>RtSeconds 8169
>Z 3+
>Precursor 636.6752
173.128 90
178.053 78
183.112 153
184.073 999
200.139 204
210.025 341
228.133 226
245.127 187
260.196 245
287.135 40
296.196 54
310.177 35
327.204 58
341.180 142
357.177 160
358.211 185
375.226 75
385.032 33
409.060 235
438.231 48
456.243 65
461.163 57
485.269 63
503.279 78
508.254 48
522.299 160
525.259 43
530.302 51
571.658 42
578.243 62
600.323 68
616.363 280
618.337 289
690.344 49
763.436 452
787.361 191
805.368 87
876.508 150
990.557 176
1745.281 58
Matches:
1. QVVESFDINLFIQDLK - 99%
Matched intensity: 44%
Backbone bonds with an ion: 12 of 15
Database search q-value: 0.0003
Organism: Salmo salar
Order taken from the database: Q1-V2, S5-F6, L15-K16
Peak identities: {"y6": 763.436, "y5": 616.363, "y2": 260.196, "b2": 228.133, "a2": 200.139, "b7-18": 787.361, "y8": 990.557, "IQD internal": 357.177, "y7": 876.508, "b7": 805.368, "y4": 503.279, "y3": 375.226, "b4": 456.243, "y4-18": 485.269, "b3": 327.204, "b6": 690.344, "b4-18": 438.231, "b5-18": 525.259, "b3-17": 310.177}

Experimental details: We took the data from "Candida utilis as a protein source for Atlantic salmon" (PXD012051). Sample from Salmo salar. Atlantic salmon were fed a fishmeal control diet or diets with soybean meal and/or Candida utilis yeast to study distal intestine responses and plasma proteome changes. Plasma from four fish per diet (fishmeal, soybean meal, soybean meal plus 200 g/kg C. utilis, fishmeal plus 200 g/kg C. utilis) was sampled after 30 days of feeding and analysed by label-free proteomics. Sample details: material: blood plasma. Peptides were produced with trypsin as the protease. Mass spectrometer used: Q Exactive.